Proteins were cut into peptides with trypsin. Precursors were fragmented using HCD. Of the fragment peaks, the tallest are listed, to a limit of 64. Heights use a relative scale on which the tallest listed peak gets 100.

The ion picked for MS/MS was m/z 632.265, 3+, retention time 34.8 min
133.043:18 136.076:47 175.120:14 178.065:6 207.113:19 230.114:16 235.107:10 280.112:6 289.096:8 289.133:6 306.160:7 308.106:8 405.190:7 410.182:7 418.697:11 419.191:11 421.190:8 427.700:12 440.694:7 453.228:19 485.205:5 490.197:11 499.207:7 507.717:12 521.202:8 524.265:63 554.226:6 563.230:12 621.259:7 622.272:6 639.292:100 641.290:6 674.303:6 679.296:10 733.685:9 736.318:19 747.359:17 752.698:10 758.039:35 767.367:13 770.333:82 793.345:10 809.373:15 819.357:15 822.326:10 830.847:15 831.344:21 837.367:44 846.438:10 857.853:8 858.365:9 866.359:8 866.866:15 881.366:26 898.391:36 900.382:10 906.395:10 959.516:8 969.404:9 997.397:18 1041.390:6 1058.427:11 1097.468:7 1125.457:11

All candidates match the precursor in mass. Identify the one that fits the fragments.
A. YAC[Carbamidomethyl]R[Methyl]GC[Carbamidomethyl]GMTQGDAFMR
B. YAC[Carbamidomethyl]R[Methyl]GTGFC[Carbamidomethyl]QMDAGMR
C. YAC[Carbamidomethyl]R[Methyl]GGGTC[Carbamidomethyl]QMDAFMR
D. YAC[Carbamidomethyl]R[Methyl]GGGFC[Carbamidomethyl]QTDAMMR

Candidate C. Count of matched b and y ions: 9 for A, 6 for B, 20 for C and 8 for D.

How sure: 0.99
What each peak is:
| m/z | ion |
|---|---|
| 175.120 | y1 |
| 306.160 | y2 |
| 453.228 | y3 |
| 524.265 | y4 |
| 639.292 | y5 |
| 770.333 | y6 |
| 898.391 | y7 |
| 1058.427 | y8 |
| 830.847 | y14 2+ |
| 866.359 | y15 2+ |
| 235.107 | b2 |
| 622.272 | b5 |
| 679.296 | b6 |
| 736.318 | b7 |
| 837.367 | b8 |
| 419.191 | b8 2+ |
| 997.397 | b9 |
| 499.207 | b9 2+ |
| 1125.457 | b10 |
| 563.230 | b10 2+ |
| 289.133 | y2-NH3 |
| 881.366 | y7-NH3 |
| 440.694 | y7-H2O 2+ |
| 1041.390 | y8-NH3 |
| 521.202 | y8-NH3 2+ |
| 822.326 | y14-NH3 2+ |
| 857.853 | y15-NH3 2+ |
| 819.357 | b8-H2O |
| 410.182 | b8-H2O 2+ |
| 490.197 | b9-H2O 2+ |
| 554.226 | b10-H2O 2+ |
| 207.113 | a2 |
| 809.373 | a8 |
| 969.404 | a9 |
| 1097.468 | a10 |
| 289.096 | int C[Carbamidomethyl]Q |
| 133.043 | immonium C(cam) |
| 136.076 | immonium Y |
| 831.344 | y14 2+ M+1 |
| 866.866 | y15 2+ M+1 |